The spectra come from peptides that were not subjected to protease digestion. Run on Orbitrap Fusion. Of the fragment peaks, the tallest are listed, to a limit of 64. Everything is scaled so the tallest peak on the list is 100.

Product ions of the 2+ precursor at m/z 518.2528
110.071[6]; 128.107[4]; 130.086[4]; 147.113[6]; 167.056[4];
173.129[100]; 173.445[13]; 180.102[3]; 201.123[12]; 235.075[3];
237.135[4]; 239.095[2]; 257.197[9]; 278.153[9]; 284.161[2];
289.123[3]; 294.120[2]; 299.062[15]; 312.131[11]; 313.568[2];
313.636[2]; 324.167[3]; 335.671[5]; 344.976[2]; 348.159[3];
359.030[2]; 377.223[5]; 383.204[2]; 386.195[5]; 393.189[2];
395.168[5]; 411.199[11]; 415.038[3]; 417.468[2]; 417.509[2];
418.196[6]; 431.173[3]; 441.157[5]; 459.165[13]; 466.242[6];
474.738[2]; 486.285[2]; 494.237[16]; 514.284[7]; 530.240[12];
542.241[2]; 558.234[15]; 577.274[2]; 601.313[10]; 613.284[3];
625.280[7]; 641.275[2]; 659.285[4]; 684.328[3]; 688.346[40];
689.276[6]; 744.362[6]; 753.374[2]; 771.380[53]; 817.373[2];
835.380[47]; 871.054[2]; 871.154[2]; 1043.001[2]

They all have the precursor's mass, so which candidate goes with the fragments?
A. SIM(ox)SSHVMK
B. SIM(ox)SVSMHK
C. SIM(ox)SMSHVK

A
b and y ions matched in the spectrum: 12 for A, 8 for B and 8 for C.

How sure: 99%
Fragment assignments:
  110.071 Imm-H
  130.086 y1-NH3
  147.113 y1
  173.129 a2
  201.123 b2
  235.075 internal M(ox)S
  237.135 internal HV
  278.153 y2
  284.161 b3-CH4SO
  294.120 internal SSH-H2O
  312.131 internal SSH
  324.167 internal SHV
  335.671 y6-H2O 2+
  348.159 b3
  377.223 y3
  386.195 y7-CH4SO 2+
  411.199 internal SSHV
  418.196 y7 2+
  459.165 internal M(ox)SSH
  474.738 y8 2+
  514.284 y4
  601.313 y5
  641.275 b6-H2O
  659.285 b6
  688.346 y6
  771.380 y7-CH4SO
  817.373 y7-H2O
  835.380 y7